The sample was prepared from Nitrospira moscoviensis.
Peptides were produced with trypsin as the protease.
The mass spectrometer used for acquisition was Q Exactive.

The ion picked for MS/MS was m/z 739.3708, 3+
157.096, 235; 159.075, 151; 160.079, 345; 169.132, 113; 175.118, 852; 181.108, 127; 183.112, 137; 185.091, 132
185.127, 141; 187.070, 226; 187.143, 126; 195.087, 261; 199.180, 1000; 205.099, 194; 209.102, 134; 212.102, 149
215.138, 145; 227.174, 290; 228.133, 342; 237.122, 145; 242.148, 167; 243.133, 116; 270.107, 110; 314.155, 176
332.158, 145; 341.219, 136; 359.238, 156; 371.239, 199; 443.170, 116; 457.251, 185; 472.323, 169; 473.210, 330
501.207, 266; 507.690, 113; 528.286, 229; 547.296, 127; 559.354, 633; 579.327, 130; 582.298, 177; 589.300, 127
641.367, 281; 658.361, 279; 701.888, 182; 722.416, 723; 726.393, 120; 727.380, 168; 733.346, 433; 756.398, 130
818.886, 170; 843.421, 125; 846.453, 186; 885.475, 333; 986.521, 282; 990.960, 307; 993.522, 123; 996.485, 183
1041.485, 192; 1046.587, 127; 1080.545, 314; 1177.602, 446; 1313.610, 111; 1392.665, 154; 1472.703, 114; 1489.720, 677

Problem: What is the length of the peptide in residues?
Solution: Its length is 19 residues.

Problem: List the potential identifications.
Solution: LLYEAHPGDYATYYSLALR (99%)

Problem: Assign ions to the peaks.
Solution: 175.118 [y1] | 359.238 [y3] | 472.323 [y4] | 559.354 [y5] | 722.416 [y6] | 885.475 [y7] | 986.521 [y8] | 1392.665 [y12] | 1489.720 [y13] | 227.174 [b2] | 727.380 [b6] | 996.485 [b9] | 1472.703 [y13-NH3] | 1313.610 [b12-H2O] | 199.180 [a2] | 270.107 [internal PGD] | 501.207 [internal YEAH]

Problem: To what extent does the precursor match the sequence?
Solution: Computed m/z 739.3723, giving -2.0 ppm error.

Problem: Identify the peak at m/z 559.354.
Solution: What appears at m/z 559.354 is y5, namely the last 5 residues (SLALR), charge 1+.

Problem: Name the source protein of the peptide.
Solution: Polymerase beta nucleotidyltransferase domain-containing protein (NITMOv2_2741, A0A0K2GDX1), residues 94 to 112.

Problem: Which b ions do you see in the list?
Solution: b2, b6 and b9.